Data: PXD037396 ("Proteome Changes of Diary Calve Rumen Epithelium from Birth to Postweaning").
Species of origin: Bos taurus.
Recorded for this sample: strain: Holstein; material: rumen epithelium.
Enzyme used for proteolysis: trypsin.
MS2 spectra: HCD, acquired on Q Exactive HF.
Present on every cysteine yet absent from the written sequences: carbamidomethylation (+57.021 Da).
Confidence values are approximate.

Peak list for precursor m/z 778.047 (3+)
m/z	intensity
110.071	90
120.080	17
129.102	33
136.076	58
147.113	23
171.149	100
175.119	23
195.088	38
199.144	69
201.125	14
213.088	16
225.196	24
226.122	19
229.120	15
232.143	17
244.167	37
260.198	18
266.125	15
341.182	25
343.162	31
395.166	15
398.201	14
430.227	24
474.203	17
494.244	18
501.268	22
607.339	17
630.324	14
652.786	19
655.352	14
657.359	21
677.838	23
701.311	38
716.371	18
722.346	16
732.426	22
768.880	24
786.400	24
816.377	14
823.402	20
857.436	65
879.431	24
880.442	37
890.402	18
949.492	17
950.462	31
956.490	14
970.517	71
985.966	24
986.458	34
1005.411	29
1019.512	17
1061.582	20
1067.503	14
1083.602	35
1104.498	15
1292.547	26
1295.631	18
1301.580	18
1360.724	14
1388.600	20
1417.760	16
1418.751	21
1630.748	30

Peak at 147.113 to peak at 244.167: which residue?
The two peaks differ by 97.054; this matches proline (P), residue mass 97.053.

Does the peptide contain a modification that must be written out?
None.

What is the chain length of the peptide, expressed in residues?
Its length is 19 residues.

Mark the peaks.
147.113  y1 +K
244.167  y2 +P
890.402  y6
1005.411  y7 +D
1104.498  y8 +V
1292.547  y10 +GM
1630.748  y13 +PQL
985.966  y16++ +PDK
1067.503  y17++ +Y
199.144  b2 +VV
129.102  y1-H2O
1388.600  y11-NH3
655.352  b12-H2O++
171.149  a2
341.182  internal PDK
110.071  immonium H
136.076  immonium Y

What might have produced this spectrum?
VVYPDKPQLGMVDCWYHPK (99%)